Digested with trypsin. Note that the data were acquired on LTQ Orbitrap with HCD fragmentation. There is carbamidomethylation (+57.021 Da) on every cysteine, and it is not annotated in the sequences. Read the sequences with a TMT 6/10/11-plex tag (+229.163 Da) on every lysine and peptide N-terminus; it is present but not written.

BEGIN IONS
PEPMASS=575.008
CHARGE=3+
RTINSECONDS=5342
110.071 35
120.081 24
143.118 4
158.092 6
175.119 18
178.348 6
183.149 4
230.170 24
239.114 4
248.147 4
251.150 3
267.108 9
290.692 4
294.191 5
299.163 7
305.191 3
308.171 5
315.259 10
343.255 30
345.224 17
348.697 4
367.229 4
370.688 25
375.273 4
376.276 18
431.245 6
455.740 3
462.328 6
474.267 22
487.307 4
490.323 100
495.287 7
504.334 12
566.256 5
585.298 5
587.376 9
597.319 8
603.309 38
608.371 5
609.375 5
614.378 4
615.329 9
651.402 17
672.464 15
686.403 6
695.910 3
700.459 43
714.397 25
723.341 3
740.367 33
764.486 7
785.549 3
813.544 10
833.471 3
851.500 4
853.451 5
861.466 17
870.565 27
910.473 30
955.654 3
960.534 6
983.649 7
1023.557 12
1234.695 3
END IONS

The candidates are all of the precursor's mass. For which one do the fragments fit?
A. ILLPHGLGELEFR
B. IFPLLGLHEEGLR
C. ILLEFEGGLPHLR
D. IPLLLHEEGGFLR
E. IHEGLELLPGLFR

B, IFPLLGLHEEGLR.

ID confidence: 0.99
Assigned peaks: y1 +R at 175.119; y3 +GL at 345.224; y4 +E at 474.267; y5 +E at 603.309; y6 +H at 740.367; y6^2 at 370.688; y7 +L at 853.451; y8 +G at 910.473; y8^2 at 455.740; y9 +L at 1023.557; b1 +I at 343.255; b2 +F at 490.323; b3 +P at 587.376; b4 +L at 700.459; b5 +L at 813.544; b6 +G at 870.565; b7 +L at 983.649; y1-17 at 158.092; y5-18 at 585.298; y6-17 at 723.341; a1 at 315.259; a2 at 462.328; a4 at 672.464; a5 at 785.549; a7 at 955.654; internal HE-28 at 239.114; internal LH at 251.150; internal HE at 267.108; internal GLH at 308.171; Imm-H at 110.071; Imm-F at 120.081; cleaved tag at 230.170